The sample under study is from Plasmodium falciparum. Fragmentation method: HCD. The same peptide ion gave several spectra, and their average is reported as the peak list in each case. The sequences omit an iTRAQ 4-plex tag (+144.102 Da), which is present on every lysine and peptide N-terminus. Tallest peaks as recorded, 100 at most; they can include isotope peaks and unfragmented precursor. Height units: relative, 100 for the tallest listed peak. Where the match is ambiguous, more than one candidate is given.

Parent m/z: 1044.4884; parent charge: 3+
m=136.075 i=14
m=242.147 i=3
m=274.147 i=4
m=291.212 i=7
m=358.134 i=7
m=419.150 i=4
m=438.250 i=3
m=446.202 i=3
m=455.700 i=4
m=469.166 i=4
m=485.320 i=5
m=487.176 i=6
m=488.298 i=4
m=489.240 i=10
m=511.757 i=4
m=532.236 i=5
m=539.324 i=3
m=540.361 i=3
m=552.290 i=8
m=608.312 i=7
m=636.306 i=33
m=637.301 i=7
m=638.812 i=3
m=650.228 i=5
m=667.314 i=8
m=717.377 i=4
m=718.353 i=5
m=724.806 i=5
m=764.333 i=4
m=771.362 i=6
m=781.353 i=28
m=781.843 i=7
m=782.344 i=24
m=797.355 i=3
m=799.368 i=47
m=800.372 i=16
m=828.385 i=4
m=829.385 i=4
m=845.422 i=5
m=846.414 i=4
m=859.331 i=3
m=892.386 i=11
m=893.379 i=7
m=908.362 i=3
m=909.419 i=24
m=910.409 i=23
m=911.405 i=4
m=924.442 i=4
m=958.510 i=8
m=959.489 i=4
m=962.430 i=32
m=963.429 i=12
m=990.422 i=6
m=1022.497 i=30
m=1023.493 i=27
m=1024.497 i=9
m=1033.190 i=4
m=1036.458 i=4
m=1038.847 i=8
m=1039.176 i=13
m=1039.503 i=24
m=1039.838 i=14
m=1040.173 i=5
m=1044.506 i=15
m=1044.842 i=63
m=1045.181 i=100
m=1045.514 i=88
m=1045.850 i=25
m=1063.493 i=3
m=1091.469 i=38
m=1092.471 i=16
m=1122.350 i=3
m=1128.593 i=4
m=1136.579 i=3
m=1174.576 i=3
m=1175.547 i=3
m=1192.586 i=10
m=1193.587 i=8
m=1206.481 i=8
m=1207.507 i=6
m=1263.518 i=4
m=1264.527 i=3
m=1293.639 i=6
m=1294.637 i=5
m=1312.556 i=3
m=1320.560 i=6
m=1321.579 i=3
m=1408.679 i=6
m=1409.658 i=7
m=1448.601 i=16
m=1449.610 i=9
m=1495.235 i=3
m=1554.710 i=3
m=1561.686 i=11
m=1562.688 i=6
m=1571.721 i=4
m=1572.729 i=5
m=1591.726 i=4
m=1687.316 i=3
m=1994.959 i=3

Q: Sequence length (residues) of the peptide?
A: Residues: 24.

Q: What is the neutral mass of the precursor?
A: 3130.443 Da, found by subtracting 1.00728 from the m/z and multiplying the difference by 3.

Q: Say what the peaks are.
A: {"291.212": "y1+", "438.250": "y2+", "552.290": "y3+", "667.314": "y4+", "781.353": "y5+", "909.419": "y6+", "1022.497": "y7+", "511.757": "y7++", "1192.586": "y9+", "1293.639": "y10+", "1408.679": "y11+", "1571.721": "y12+", "274.147": "b1+", "489.240": "b3+", "636.306": "b4+", "799.368": "b5+", "962.430": "b6+", "1091.469": "b7+", "488.298": "y3-CH4SO+", "764.333": "y5-NH3+", "845.422": "y6-CH4SO+", "892.386": "y6-NH3+", "446.202": "y6-H2O++", "958.510": "y7-CH4SO+", "1128.593": "y9-CH4SO+", "1174.576": "y9-H2O+", "1175.547": "y9-NH3+", "638.812": "y10-NH3++", "1554.710": "y12-NH3+", "782.344": "b5-NH3+", "608.312": "a4+", "771.362": "a5+", "242.147": "internal QI", "358.134": "internal QND", "136.075": "immonium Y", "637.301": "b4+ M+1", "800.372": "b5+ M+1", "846.414": "y6-CH4SO+ M+1", "893.379": "y6-NH3+ M+1", "910.409": "y6+ M+1", "911.405": "y6+ M+2", "963.429": "b6+ M+1", "1023.493": "y7+ M+1", "1024.497": "y7+ M+2", "1092.471": "b7+ M+1", "1193.587": "y9+ M+1", "1294.637": "y10+ M+1", "1572.729": "y12+ M+1"}

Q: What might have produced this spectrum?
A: ETNFYYENGGQIYDTGIIQNDNM(ox)K, probability 0.99

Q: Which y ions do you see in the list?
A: y1, y2, y3, y4, y5, y6, y7, y9, y10, y11 and y12.